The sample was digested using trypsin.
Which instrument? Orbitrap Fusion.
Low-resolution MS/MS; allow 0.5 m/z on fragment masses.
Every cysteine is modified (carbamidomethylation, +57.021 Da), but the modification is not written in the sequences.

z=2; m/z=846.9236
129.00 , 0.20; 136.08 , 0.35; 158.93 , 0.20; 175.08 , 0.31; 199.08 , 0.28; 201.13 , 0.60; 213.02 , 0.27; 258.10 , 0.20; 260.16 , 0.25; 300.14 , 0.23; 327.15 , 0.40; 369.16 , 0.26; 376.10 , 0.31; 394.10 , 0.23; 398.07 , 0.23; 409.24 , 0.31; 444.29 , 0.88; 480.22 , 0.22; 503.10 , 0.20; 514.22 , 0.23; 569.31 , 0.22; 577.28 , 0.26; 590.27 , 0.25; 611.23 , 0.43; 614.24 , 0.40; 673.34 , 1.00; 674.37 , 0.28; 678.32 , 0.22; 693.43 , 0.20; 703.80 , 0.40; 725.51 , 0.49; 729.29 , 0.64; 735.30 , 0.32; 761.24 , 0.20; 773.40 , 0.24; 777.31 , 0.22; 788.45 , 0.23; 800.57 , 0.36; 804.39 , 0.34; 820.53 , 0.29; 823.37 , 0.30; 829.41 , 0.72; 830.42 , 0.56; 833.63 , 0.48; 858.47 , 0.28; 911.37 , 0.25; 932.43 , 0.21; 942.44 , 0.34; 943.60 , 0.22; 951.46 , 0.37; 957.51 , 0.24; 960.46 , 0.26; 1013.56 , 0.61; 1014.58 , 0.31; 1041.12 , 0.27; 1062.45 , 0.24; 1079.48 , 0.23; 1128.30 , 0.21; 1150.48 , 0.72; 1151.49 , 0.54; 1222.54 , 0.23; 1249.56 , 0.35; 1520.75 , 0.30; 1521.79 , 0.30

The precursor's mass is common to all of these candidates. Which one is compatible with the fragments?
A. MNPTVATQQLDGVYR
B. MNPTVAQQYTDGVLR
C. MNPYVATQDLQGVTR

The answer is MNPTVAQQYTDGVLR, option B. Matched b and y fragment ions: 6 for A, 8 for B and 4 for C.

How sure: confident
Interpreted peaks:
136.08 → immonium Y
175.08 → y1
369.16 → y3-H2O
444.29 → y4
614.24 → b6
823.37 → y7
951.46 → y8
1062.45 → y9-NH3
1079.48 → y9
1150.48 → y10
1151.49 → y10 isotope
1249.56 → y11 or b11